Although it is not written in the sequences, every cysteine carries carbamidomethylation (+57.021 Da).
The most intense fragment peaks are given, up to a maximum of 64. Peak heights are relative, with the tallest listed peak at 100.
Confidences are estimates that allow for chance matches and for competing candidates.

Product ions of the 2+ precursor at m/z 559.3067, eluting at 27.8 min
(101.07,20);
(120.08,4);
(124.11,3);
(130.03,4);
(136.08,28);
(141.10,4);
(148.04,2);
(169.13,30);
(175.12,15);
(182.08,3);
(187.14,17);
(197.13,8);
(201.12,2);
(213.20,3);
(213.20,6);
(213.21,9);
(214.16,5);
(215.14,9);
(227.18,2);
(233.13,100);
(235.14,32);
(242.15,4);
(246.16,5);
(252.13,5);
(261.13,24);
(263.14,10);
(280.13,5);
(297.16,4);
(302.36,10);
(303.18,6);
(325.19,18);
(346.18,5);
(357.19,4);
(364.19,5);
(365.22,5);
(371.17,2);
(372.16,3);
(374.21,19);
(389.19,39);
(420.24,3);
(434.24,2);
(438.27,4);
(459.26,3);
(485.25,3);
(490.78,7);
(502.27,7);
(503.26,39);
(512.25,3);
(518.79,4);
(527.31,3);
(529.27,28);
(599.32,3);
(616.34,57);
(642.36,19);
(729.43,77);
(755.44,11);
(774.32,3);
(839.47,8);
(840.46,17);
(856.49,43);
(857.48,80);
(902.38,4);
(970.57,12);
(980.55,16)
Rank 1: M[+15.9949]LQLLEQAR
Posterior probability: 99%
Theoretical neutral mass: 1116.5961 Da
Precursor mass error: +2.4 ppm
Cleavages seen: 8 of 8
Precursor neutral mass: 1116.599 Da
Ions assigned: 101.07 -> imm Q, 175.12 -> y1+, 197.13 -> b2-CH4SO+, 214.16 -> int. LQ-CO, 227.18 -> int. LL, 233.13 -> a2+, 242.15 -> int. LQ, 246.16 -> y2+, 252.13 -> y4++, 261.13 -> b2+, 325.19 -> b3-CH4SO+, 357.19 -> y3-NH3+, 365.22 -> y6++, 371.17 -> b3-H2O+, 372.16 -> b3-NH3+, 374.21 -> y3+, 389.19 -> b3+, 420.24 -> y7-H2O++, 438.27 -> b4-CH4SO+, 485.25 -> b4-NH3+, 502.27 -> b4+, 503.26 -> y4+, 527.31 -> prec-CH4SO++, 599.32 -> y5-NH3+, 616.34 -> y5+, 729.43 -> y6+, 839.47 -> y7-H2O+, 840.46 -> y7-NH3+, 857.48 -> y7+, 970.57 -> y8+
Probably co-isolated: YVTILPEQR (2+), giving 263.14 -> b2+, 303.18 -> y2+, 364.19 -> b3+, 529.27 -> y4+, 642.36 -> y5+, 755.44 -> y6+, 856.49 -> y7+

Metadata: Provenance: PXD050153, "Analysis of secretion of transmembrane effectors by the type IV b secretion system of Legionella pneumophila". Organism: Legionella pneumophila. For digestion, trypsin was used. Spectra were acquired by HCD fragmentation; the instrument was Q Exactive.